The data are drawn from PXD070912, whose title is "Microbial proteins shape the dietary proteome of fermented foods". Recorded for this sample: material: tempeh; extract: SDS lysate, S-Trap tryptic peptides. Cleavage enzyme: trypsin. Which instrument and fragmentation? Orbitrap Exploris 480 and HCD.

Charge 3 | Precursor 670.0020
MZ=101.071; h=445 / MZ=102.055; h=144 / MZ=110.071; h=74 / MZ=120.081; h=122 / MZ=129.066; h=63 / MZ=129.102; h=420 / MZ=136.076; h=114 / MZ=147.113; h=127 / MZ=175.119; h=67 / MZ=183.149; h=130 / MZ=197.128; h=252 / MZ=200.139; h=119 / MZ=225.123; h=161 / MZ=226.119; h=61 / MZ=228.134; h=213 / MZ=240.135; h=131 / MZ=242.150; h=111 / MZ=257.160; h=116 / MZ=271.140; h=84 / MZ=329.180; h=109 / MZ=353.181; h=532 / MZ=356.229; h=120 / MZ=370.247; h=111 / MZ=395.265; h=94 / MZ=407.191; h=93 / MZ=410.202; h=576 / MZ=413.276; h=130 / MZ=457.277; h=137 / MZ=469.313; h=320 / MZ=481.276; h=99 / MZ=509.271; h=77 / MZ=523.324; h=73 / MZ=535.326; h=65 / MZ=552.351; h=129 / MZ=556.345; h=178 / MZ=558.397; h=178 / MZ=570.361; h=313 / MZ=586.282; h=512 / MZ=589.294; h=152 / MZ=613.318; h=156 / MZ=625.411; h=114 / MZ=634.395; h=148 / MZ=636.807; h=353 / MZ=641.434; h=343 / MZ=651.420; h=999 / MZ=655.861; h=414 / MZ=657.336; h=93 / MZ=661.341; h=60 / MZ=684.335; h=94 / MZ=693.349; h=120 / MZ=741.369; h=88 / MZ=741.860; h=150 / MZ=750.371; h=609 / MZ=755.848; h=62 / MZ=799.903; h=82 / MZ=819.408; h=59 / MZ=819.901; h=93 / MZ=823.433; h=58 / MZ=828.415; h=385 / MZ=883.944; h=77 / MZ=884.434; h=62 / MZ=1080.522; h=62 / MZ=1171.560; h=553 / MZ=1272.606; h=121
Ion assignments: y1 +K 147.113, y3 +ME 407.191, y5 +HI 657.336, y9 1171.560, y9^2 586.282, y10 +T 1272.606, y10^2 636.807, y11^2 +L 693.349, y12^2 +N 750.371, y13^2 +V 799.903, y14^2 +G 828.415, b2 +[-17.0265]-QL 225.123, b3 +Q 353.181, b4 +G 410.202, b5 +V 509.271, y1-18 129.102, y12-18^2 741.369, y12-17^2 741.860, y14-18^2 819.408, y14-17^2 819.901, a2 197.128, a5 481.276, int. NL-28 200.139, int. NL 228.134, int. LQ 242.150, int. GVN 271.140, int. NLT 329.180, imm(Q) 101.071, imm(E) 102.055, imm(H) 110.071
Top candidate: [-17.0265]-QLQGVNLTPC[+57.0215]EKHIMEK
Confidence: 0.99
Formula: C86H142N24O27S2
Monoisotopic mass: 2006.9918 Da
Mass error: -3.8 ppm
Share of listed intensity explained: 56%
Bonds covered: 10 of 16
Measured neutral mass: 2006.984 Da